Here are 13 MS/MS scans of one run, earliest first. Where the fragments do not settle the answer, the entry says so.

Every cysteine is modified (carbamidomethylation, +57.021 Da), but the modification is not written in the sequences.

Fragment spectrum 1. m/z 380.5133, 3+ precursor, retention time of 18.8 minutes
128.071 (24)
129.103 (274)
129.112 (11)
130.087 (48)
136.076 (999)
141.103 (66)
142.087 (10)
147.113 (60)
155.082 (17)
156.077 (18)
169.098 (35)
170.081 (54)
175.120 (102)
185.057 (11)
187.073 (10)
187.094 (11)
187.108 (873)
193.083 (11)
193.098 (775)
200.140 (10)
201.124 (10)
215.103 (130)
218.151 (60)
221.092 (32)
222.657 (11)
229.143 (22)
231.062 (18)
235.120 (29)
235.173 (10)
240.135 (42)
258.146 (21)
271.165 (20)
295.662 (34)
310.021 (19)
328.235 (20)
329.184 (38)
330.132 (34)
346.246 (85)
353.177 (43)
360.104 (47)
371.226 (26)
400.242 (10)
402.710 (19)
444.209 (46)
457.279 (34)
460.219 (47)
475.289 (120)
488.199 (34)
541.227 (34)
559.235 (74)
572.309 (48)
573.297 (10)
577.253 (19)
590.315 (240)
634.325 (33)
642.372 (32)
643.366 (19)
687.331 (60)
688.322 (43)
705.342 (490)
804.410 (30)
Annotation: y1 147.113, y2 218.151, y3 346.246, y4 475.289, y5 590.315, y5(2+) 295.662, y6 705.342, y6(2+) 353.177, y7 804.410, y7(2+) 402.710, y8(2+) 460.219, b2 221.092, y1-18 129.103, y1-17 130.087, y2-18 200.140, y2-17 201.124, y3-18 328.235, y4-18 457.279, y4-18(2+) 229.143, y5-18 572.309, y6-18 687.331, y6-17 688.322, a2 193.098, internal N(deam)V-28 187.108, internal N(deam)V 215.103, internal N(deam)D 231.062, internal EK-18 240.135, internal EK 258.146, internal EKA 329.184, internal N(deam)VN(deam) 330.132, internal N(deam)DE 360.104, internal DEKA 444.209, internal N(deam)DEK 488.199, immonium Y 136.076
Possible peptides: {"GYN(deam)VN(deam)DEKAK": "firm, 99%"}
Share of listed intensity explained: 87% | Backbone bonds with an ion: 8 of 9

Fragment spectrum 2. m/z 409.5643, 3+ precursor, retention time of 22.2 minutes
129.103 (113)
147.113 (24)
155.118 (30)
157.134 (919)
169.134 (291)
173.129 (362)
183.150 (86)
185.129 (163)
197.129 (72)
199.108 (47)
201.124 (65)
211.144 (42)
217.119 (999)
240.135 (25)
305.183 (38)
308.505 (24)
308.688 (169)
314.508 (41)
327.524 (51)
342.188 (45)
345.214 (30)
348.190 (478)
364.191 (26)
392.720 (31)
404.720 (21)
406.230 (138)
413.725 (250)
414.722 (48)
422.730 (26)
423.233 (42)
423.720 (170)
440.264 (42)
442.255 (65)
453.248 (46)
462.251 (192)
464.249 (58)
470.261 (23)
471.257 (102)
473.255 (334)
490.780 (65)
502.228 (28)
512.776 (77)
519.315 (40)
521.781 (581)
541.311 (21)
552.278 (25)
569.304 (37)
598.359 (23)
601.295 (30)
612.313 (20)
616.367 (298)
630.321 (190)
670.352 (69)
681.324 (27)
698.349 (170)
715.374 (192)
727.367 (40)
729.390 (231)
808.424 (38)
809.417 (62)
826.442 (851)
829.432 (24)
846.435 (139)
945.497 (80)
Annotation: y2 217.119, y3 345.214, y7 846.435, y7(2+) 423.720, y8 945.497, y8(2+) 473.255, y9(2+) 521.781, y9(3+) 348.190, b2 185.129, y2-18 199.108, y8-18(2+) 464.249, y9-18(2+) 512.776, a2 157.134, internal PVSR 440.264, internal SREE 502.228, internal PVSRE 569.304, internal PVSREE 698.349
Possible peptides: {"AIPVSREEKPT": "firm, 99%"}
Share of listed intensity explained: 48% | Backbone bonds with an ion: 5 of 10 | Specificity: one end was not made by the enzyme

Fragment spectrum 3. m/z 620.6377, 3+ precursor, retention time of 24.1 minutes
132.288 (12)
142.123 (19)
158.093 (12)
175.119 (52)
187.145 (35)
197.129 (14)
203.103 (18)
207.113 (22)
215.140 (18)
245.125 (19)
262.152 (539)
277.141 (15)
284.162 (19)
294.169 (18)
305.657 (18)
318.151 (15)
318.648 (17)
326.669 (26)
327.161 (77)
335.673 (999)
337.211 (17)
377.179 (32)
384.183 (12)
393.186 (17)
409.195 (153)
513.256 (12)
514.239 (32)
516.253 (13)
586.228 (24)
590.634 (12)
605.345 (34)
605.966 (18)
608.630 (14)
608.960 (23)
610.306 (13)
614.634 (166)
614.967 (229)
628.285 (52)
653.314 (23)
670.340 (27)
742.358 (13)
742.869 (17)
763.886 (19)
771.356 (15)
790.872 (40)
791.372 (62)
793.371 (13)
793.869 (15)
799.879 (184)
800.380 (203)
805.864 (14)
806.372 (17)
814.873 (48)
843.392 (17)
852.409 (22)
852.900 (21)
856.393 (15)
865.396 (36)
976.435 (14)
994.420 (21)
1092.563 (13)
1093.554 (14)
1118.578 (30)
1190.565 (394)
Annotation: y1 175.119, y2 262.152, y3 377.179, y5 670.340, y5(2+) 335.673, y6(2+) 393.186, y11(2+) 628.285, b2 215.140, b5 605.345, b11 1190.565, b14(2+) 799.879, b15(2+) 843.392, y1-17 158.093, y2-17 245.125, y4-17 516.253, y5-17 653.314, y5-18(2+) 326.669, y5-17(2+) 327.161, y6-18(2+) 384.183, y13-17(2+) 771.356, y14-17(2+) 814.873, y15-17(2+) 865.396, b2-18 197.129, b3-18 284.162, b5-18(2+) 294.169, b14-18(2+) 790.872, b14-17(2+) 791.372, a2 187.145, precursor-18(3+) 614.634, precursor-17(3+) 614.967, internal N(deam)HR 409.195, internal PAACAN(deam) 586.228, b14(2+)+i 800.380
Possible peptides: {"LTSFRPAACAN(deam)HRDSR": "firm, 99%"}
Share of listed intensity explained: 87% | Backbone bonds with an ion: 7 of 15

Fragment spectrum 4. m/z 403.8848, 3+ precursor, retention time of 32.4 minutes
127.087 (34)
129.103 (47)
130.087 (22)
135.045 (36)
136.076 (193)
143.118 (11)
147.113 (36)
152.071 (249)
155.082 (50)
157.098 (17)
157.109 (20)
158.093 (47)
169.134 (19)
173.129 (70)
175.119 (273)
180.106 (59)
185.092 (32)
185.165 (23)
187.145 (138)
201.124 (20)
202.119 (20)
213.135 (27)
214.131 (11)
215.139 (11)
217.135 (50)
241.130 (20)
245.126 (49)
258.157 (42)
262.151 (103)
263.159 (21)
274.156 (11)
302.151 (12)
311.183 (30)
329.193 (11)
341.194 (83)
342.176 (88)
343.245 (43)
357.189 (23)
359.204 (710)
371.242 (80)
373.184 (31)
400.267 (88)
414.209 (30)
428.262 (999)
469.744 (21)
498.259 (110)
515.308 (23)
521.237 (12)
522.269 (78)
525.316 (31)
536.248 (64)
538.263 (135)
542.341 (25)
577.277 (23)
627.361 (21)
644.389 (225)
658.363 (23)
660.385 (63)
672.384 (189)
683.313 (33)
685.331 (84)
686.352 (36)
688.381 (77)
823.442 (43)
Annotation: -
Possible peptides: no confident match

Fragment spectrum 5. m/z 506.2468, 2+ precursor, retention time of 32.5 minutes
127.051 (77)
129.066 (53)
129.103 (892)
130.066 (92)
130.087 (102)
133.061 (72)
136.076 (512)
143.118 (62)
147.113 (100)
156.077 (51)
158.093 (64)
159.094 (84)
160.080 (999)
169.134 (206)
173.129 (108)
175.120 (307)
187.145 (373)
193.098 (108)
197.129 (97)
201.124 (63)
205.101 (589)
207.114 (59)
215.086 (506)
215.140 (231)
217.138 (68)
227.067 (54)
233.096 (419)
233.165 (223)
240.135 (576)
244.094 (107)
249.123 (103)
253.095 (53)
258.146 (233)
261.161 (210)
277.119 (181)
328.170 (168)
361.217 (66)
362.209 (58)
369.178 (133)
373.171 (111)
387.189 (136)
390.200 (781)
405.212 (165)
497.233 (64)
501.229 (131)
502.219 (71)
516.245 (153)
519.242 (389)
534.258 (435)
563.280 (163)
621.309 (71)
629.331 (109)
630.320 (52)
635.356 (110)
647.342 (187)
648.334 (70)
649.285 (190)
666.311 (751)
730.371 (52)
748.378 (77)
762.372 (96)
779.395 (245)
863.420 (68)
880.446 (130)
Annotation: y1 133.061, y3 390.200, y4 519.242, y5 666.311, y6 779.395, y7 880.446, b2 233.096, y2-18 244.094, y3-17 373.171, y4-18 501.229, y4-17 502.219, y5-17 649.285, y6-17 762.372, y7-17 863.420, b2-18 215.086, b3-18 328.170, a2 205.101, internal TIF 362.209, internal EKE-18 369.178, internal EKE 387.189, internal FEK 405.212, internal FEKE 534.258
Possible peptides: {"MTIFEKEN": "firm, 99%"}
Share of listed intensity explained: 43% | Backbone bonds with an ion: 6 of 7 | Specificity: one end was not made by the enzyme

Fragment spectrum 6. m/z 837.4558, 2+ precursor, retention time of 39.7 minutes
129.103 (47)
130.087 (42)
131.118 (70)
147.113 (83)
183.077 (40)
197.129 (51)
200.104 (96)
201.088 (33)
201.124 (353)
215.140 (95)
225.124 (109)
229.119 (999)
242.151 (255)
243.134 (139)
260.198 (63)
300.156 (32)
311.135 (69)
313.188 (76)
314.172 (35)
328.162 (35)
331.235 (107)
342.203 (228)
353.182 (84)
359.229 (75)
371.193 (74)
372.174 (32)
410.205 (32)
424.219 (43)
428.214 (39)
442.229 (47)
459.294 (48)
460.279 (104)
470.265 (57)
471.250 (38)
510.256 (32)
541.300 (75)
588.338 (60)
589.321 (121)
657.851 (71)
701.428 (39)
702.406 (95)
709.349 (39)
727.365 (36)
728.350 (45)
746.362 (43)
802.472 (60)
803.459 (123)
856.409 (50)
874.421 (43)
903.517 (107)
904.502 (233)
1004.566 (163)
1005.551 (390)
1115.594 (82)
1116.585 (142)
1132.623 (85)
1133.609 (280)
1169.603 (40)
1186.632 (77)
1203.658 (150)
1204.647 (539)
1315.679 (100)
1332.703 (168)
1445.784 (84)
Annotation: y1 147.113, y2 260.198, y3 331.235, y4 460.279, y5 589.321, y6 702.406, y7 803.459, y8 904.502, y9 1005.551, y10 1133.609, y11 1204.647, y12 1332.703, y13 1445.784, b2 229.119, b3 342.203, b4 470.265, b5 541.300, y1-18 129.103, y1-17 130.087, y10-18 1115.594, y10-17 1116.585, y11-18 1186.632, y12-17 1315.679, y12-18(2+) 657.851, a2 201.124, internal TL-18 197.129, internal QA 200.104, internal Q(deam)A 201.088, internal TL 215.140, internal EL-18 225.124, internal LQ 242.151, internal EL 243.134, internal LQA 313.188, internal Q(deam)AI 314.172, internal QAQ 328.162, internal ELQ-18 353.182, internal ELQ 371.193, internal ELQA 442.229
Possible peptides: {"VELQAQTTTLEQ(deam)AIK": "good, 95%"}
Share of listed intensity explained: 79% | Backbone bonds with an ion: 13 of 14

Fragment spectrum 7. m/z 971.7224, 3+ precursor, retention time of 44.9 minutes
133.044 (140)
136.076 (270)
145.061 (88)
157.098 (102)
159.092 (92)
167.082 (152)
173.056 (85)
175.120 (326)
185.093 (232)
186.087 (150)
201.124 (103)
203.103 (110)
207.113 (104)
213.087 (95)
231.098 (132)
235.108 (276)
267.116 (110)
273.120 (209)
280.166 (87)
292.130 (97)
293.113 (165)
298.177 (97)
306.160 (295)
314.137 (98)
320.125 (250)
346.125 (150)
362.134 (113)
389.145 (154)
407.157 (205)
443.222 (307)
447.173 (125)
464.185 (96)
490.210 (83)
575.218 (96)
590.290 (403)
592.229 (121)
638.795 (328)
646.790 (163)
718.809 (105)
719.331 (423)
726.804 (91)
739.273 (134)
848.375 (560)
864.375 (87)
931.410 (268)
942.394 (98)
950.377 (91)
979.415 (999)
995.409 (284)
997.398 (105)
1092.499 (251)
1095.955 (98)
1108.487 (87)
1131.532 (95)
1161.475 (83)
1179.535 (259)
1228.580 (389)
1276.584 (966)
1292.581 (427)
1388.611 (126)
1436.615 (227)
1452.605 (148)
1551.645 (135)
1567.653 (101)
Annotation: y1 175.120, y2 306.160, y3 443.222, y4 590.290, y5 719.331, y6 848.375, y7 979.415, y7(2+) 490.210, y8 1092.499, y9 1179.535, y10 1276.584, y10(2+) 638.795, y11 1436.615, y11(2+) 718.809, y12 1551.645, y18(2+) 1161.475, b2 173.056, b3 320.125, b4 407.157, b7 739.273, b4-18 389.145, a2 145.061, a3 292.130, internal PS-28 157.098, internal PS-18 167.082, internal PS 185.093, internal GQ 186.087, internal SI 201.124, internal TT 203.103, internal FS-28 207.113, internal ET-18 213.087, internal ET 231.098, internal FS 235.108, internal SGQ 273.120, internal PSI-18 280.166, internal YE 293.113, internal PSI 298.177, internal TED 346.125, internal TTED 447.173, immonium C(cam) 133.044, immonium Y 136.076
Possible peptides: {"GDFSGQM(ox)YETTEDCPSIMEQ(deam)FHMR": "firm, 98%"}
Share of listed intensity explained: 74% | Backbone bonds with an ion: 17 of 23

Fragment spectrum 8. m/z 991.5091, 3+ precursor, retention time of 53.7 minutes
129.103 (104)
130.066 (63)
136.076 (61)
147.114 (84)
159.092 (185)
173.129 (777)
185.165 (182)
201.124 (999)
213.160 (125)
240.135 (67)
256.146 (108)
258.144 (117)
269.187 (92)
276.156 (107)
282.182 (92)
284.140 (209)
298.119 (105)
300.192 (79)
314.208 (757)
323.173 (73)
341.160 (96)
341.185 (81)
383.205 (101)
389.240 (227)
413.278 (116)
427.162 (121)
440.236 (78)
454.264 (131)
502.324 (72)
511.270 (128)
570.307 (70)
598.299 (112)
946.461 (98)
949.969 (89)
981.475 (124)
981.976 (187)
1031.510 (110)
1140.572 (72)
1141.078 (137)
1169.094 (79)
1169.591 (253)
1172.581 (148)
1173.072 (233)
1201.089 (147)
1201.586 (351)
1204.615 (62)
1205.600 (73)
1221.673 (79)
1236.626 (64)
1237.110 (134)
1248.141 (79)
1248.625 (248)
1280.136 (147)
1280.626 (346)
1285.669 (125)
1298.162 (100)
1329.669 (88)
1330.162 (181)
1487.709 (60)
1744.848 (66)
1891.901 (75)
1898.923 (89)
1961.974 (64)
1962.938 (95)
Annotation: y1 147.114, y2 276.156, y3 389.240, y4 502.324, y10 1285.669, y12 1487.709, y14 1744.848, y15 1891.901, y15(2+) 946.461, y16 1962.938, y16(2+) 981.976, y17(2+) 1031.510, y19(2+) 1173.072, y20(2+) 1201.586, y21(2+) 1237.110, y22(2+) 1280.626, y23(2+) 1330.162, b2 201.124, b3 314.208, b4 413.278, y1-18 129.103, y2-18 258.144, y2-17(2+) 130.066, y10-64 1221.673, y16-64(2+) 949.969, y19-64(2+) 1141.078, y20-64(2+) 1169.591, y22-64(2+) 1248.625, y23-64(2+) 1298.162, a2 173.129, internal IV-28 185.165, internal IV 213.160, internal PW-28 256.146, internal IVS-18 282.182, internal PW 284.140, internal IVS 300.192, internal GPW 341.160, immonium W 159.092
Possible peptides: {"SIIVSAGPWVAFEQSN(deam)FRGEM(ox)FILEK": "good, 85%", "SIIVSAGPWVAFEQ(deam)SNFRGEM(ox)FILEK": "speculative, 5%"}
The peaks do not settle the modification site.
Share of listed intensity explained: 75% | Backbone bonds with an ion: 16 of 25

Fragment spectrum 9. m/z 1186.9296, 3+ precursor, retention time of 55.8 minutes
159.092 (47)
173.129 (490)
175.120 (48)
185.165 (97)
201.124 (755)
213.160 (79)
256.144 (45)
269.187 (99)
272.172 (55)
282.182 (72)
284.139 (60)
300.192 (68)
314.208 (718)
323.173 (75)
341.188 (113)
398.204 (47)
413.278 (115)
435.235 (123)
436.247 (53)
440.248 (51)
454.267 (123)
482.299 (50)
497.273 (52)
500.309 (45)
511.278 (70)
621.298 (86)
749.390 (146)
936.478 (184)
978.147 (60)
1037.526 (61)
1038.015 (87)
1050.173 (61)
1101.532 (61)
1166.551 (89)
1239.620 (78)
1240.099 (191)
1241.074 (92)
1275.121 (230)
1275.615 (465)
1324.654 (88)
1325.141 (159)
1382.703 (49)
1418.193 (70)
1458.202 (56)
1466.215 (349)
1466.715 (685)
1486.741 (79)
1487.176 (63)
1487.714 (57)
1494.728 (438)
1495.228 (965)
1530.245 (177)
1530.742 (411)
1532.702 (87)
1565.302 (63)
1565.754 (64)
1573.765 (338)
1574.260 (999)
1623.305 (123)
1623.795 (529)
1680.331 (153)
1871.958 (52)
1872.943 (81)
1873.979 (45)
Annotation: y1 175.120, y2 272.172, y3 435.235, y5 621.298, y6 749.390, y11 1382.703, y15 1871.958, y15(2+) 936.478, y17(2+) 1037.526, y18(2+) 1101.532, y21(2+) 1275.121, y22(2+) 1324.654, y24(2+) 1466.215, y25(2+) 1494.728, y26(2+) 1530.245, y27(2+) 1573.765, y28(2+) 1623.305, b2 201.124, b3 314.208, b4 413.278, b5 500.309, b5-18 482.299, b23-18(2+) 1275.615, a2 173.129, internal IV-28 185.165, internal IV 213.160, internal PW-28 256.144, internal IVS-18 282.182, internal PW 284.139, internal IVS 300.192, immonium W 159.092, y24(2+)+i 1466.715, y25(2+)+i 1495.228, y26(2+)+i 1530.742, y27(2+)+i 1574.260
Possible peptides: {"SIIVSAGPWVAFEQSN(deam)FRGEMFILEKGEYPR": "good, 90%", "SIIVSAGPWVAFEQ(deam)SNFRGEMFILEKGEYPR": "speculative, 10%"}
The peaks do not settle the modification site.
Share of listed intensity explained: 75% | Backbone bonds with an ion: 17 of 30

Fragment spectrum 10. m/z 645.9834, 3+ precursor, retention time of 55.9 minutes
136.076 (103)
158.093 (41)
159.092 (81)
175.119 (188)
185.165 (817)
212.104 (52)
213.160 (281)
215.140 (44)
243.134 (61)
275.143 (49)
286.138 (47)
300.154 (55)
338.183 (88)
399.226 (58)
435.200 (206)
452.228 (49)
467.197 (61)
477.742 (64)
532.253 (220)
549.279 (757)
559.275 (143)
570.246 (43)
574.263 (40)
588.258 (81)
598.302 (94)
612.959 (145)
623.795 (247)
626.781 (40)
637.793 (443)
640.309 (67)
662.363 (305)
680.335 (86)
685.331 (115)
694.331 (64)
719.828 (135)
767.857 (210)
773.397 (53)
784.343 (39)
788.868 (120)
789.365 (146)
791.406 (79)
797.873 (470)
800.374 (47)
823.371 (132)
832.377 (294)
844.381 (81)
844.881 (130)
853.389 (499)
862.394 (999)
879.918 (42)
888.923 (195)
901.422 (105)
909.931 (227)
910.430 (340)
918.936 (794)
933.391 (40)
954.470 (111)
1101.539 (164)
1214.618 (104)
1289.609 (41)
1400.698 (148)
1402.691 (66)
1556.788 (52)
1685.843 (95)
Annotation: y1 175.119, y2 338.183, y3 452.228, y4 549.279, y4(2+) 275.143, y5 662.363, y6 791.406, y7 954.470, y7(2+) 477.742, y8 1101.539, y9 1214.618, y10 1400.698, y12 1556.788, y13(2+) 862.394, y14(2+) 918.936, y14(3+) 612.959, b2 213.160, y1-17 158.093, y3-17 435.200, y4-17 532.253, y6-18 773.397, y13-18(2+) 853.389, y14-18(2+) 909.931, y14-17(2+) 910.430, a2 185.165, precursor-17(3+) 640.309, internal PN 212.104, internal EL-28 215.140, internal EL 243.134, immonium Y 136.076, immonium W 159.092
Possible peptides: {"VLEGVWIFYELPNYR and a calcium ion in place of two protons (+37.947 Da), position not fixed by the fragments": "good, 90%"}

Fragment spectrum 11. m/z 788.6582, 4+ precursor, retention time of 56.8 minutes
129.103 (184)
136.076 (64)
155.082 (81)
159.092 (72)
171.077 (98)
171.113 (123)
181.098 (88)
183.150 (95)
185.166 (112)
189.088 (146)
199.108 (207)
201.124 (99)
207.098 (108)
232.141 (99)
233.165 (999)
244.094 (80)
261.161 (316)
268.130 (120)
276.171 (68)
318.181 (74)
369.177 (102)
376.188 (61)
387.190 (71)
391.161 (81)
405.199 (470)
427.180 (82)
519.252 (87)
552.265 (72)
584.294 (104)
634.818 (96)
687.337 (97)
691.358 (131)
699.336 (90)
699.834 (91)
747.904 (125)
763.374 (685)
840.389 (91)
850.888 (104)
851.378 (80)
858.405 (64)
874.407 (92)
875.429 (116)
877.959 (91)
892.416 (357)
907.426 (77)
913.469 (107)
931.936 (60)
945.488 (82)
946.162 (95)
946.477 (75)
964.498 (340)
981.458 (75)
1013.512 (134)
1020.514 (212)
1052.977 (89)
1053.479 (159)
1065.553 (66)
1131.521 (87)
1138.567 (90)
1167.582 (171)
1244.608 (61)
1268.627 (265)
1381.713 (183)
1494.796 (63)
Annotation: y2 232.141, y3(2+) 181.098, y5 519.252, y7 763.374, y8 892.416, y9 1020.514, y10 1167.582, y10(2+) 584.294, y11 1268.627, y11(2+) 634.818, y12 1381.713, y12(2+) 691.358, y13 1494.796, y13(2+) 747.904, y22(3+) 875.429, y24(3+) 945.488, y25(3+) 964.498, y26(3+) 1013.512, b2 261.161, b3 318.181, y8-18 874.407, a2 233.165, internal GP 155.082, internal FK 276.171, immonium W 159.092
Possible peptides: {"IFGPIWNRDN(deam)IACVILTFKEPFGTEGR": "tentative, 40%", "IFGPIWN(deam)RDNIACVILTFKEPFGTEGR": "speculative, 35%"}
The peaks do not settle the modification site.

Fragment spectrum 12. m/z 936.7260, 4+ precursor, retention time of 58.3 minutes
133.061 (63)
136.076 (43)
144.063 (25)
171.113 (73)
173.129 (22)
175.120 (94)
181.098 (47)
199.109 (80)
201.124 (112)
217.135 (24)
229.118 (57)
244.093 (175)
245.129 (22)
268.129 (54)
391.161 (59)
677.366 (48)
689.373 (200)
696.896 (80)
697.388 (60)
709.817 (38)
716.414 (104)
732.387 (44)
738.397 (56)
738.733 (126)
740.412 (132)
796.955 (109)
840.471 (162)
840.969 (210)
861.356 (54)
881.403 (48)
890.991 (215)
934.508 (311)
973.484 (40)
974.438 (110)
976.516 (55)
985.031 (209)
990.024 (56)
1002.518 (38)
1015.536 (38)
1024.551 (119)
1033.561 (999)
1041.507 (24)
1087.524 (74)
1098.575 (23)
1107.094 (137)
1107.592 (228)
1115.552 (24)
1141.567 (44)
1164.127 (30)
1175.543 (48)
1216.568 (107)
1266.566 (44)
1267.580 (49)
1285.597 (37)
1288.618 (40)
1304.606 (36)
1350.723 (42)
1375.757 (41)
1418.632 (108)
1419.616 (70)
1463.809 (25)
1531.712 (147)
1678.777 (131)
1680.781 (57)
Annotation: y1 175.120, y6 716.414, y11(2+) 696.896, y12(2+) 740.412, y13(2+) 796.955, y14(2+) 840.471, y15(2+) 890.991, y16(2+) 934.508, y17(2+) 985.031, y18(2+) 1033.561, y18(3+) 689.373, y19(2+) 1107.094, y19(3+) 738.397, b2 244.093, b3 391.161, b7 861.356, b8 974.438, b9 1087.524, b10 1216.568, b12 1418.632, b12(2+) 709.817, b13 1531.712, b14 1678.777, y11-17 1375.757, y17-17(2+) 976.516, y18-18(2+) 1024.551, y19-17(2+) 1098.575, b11-18 1285.597, internal PT-28 171.113, internal SL-28 173.129, internal PT-18 181.098, internal PT 199.109, internal SL 201.124, internal FP-28 217.135, internal DL 229.118, internal FP 245.129, immonium Y 136.076, y19(3+)+i 738.733, y14(2+)+i 840.969, y19(2+)+i 1107.592
Possible peptides: {"DQFFGEHLLESDLFPTSTSLSPFYLRPPSFLR": "firm, 99%"}
Share of listed intensity explained: 83% | Backbone bonds with an ion: 18 of 31 | Specificity: one end was not made by the enzyme

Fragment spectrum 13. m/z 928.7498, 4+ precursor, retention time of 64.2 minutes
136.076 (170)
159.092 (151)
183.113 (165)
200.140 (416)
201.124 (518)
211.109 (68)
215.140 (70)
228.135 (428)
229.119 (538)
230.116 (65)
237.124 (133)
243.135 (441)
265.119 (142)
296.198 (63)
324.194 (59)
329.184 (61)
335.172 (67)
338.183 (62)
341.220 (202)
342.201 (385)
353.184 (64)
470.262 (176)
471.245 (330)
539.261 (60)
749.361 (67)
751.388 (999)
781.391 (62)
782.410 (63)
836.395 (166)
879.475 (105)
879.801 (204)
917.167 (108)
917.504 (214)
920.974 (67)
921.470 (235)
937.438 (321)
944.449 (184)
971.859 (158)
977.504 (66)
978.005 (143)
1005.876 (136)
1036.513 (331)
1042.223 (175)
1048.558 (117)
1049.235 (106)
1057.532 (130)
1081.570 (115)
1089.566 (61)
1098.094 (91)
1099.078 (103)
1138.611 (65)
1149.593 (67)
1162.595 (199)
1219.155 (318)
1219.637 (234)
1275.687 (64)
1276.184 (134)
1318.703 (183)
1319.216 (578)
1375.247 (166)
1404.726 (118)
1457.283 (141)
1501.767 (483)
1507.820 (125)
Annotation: y6 749.361, y7 836.395, y8 937.438, y9 1036.513, y10 1149.593, y13 1404.726, y14 1501.767, y14(2+) 751.388, y17(2+) 920.974, y18(2+) 977.504, y20(2+) 1098.094, y21(2+) 1162.595, y22(2+) 1219.155, y23(2+) 1275.687, y24(2+) 1319.216, y24(3+) 879.801, y25(3+) 917.504, y26(2+) 1457.283, y26(3+) 971.859, y27(2+) 1507.820, b2 228.135, b3 341.220, b4 470.262, y20-17(2+) 1089.566, b2-17 211.109, b3-17 324.194, a2 200.140, internal IS-18 183.113, internal IS 201.124, internal LE-28 215.140, internal EV 229.119, internal QT 230.116, internal TY-28 237.124, internal LE 243.135, internal TY 265.119, internal VQT 329.184, internal LEV 342.201, internal PPAS 353.184, immonium Y 136.076, y17(2+)+i 921.470, y18(2+)+i 978.005, y23(2+)+i 1276.184
Possible peptides: {"NLLEVQTYISILQ(deam)QIIHTTPPASIVTSGMREEK isolated at M+1": "good, 90%"}
Share of listed intensity explained: 77% | Backbone bonds with an ion: 20 of 32

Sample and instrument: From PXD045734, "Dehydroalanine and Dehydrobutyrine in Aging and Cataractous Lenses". Origin (species): Homo sapiens. The study quantifies dehydroalanine and dehydrobutyrine modifications on human lens proteins as a function of donor age and age-related nuclear cataract. Lenses from donors of different age groups, with or without cataract, were dissected into regions and fractionated by solubility before label-free proteomics. The sample: material: lens fiber cells; extract: urea-insoluble fraction; lens region: outer nucleus. Protease used: trypsin. The mass spectrometer used was Q Exactive, with HCD as the fragmentation method.